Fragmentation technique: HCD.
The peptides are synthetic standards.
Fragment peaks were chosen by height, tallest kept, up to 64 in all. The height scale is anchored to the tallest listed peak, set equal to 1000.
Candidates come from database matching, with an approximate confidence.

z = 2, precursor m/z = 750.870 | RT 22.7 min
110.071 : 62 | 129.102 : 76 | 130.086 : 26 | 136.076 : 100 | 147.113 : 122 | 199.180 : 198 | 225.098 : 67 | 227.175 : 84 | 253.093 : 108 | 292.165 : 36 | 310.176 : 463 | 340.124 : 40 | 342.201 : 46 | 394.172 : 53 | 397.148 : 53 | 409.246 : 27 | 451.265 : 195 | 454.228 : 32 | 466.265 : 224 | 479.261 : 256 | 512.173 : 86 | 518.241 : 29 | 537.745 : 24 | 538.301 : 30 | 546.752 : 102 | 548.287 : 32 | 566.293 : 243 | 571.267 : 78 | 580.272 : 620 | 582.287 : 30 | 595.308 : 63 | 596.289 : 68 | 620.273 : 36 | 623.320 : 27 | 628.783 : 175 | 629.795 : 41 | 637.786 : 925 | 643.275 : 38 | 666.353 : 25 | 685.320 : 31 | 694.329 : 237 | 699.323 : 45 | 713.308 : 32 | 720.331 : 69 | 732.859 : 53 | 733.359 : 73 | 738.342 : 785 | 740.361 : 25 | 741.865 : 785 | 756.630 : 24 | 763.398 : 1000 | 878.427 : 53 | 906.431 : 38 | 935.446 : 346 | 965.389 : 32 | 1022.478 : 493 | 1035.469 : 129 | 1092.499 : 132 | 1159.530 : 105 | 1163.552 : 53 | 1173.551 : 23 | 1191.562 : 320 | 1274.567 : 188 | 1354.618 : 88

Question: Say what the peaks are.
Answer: 147.113 y(1), 310.176 y(2), 409.246 y(3), 466.265 y(4), 595.308 y(5), 763.398 y(7), 878.427 y(8), 935.446 y(9), 1022.478 y(10), 1159.530 y(11), 580.272 y(11)++, 1274.567 y(12), 637.786 y(12)++, 694.329 y(13)++, 227.175 b(2), 342.201 b(3), 479.261 b(4), 566.293 b(5), 623.320 b(6), 738.342 b(7), 906.431 b(9), 1035.469 b(10), 518.241 b(10)++, 1092.499 b(11), 546.752 b(11)++, 1191.562 b(12), 596.289 b(12)++, 1354.618 b(13), 129.102 y(1)-H2O, 130.086 y(1)-NH3, 292.165 y(2)-H2O, 571.267 y(11)-H2O++, 628.783 y(12)-H2O++, 685.320 y(13)-H2O++, 548.287 b(5)-H2O, 720.331 b(7)-H2O, 537.745 b(11)-H2O++, 1173.551 b(12)-H2O, 199.180 a(2), 451.265 a(4), 538.301 a(5), 741.865 precursor-H2O++, 225.098 int. HS, 253.093 int. DH, 340.124 int. DHS, 397.148 int. DHSG, 454.228 int. PAEGV, 110.071 imm(H), 136.076 imm(Y)

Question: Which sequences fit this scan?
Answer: IIDHSGDPAEGVYK, 0.99

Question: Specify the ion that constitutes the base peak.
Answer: m/z 763.398: y(7), the last 7 residues (PAEGVYK), charge 1+.